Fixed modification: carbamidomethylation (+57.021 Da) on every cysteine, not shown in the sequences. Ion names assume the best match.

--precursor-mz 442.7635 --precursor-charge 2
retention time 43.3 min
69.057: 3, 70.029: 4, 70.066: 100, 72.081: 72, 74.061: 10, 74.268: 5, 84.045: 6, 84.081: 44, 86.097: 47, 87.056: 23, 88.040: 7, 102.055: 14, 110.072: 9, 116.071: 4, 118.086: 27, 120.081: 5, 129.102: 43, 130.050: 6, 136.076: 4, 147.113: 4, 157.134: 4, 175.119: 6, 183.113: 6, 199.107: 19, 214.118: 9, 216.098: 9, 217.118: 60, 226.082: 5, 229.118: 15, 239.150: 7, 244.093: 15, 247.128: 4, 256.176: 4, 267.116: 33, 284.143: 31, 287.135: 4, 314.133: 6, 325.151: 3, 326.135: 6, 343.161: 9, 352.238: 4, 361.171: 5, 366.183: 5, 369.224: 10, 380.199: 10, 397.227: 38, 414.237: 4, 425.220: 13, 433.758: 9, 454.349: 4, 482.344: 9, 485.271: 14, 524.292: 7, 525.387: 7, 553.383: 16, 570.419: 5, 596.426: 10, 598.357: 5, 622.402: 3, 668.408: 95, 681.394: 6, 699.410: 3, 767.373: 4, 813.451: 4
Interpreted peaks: 217.12 [y2 +PT] | 256.18 [b2 +VR] | 482.34 [b4 +LL] | 553.38 [b5 +A] | 668.41 [b6 +D] | 102.06 [y1-H2O] | 199.11 [y2-H2O] | 314.13 [y3-H2O] | 239.15 [b2-NH3] | 352.24 [b3-NH3] | 454.35 [a4] | 525.39 [a5] | 433.76 [prec-H2O++] | 70.07 [imm. P] | 72.08 [imm. V] | 74.06 [imm. T] | 86.10 [imm. L/I] | 88.04 [imm. D]
ID: VRLLADPT
How sure: 95%
Mods: none | Matched intensity: 50% | Backbone bonds with an ion: 4 of 7 | Taxon: Homo sapiens | Peptide ends: one end was not made by the enzyme | Order not shown by the fragments: V1-R2, P7-T8

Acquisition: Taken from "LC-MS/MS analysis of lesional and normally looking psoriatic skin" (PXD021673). The sample is from Homo sapiens. Digestion was done with trypsin. The instrument was Q Exactive, and the fragmentation method was HCD.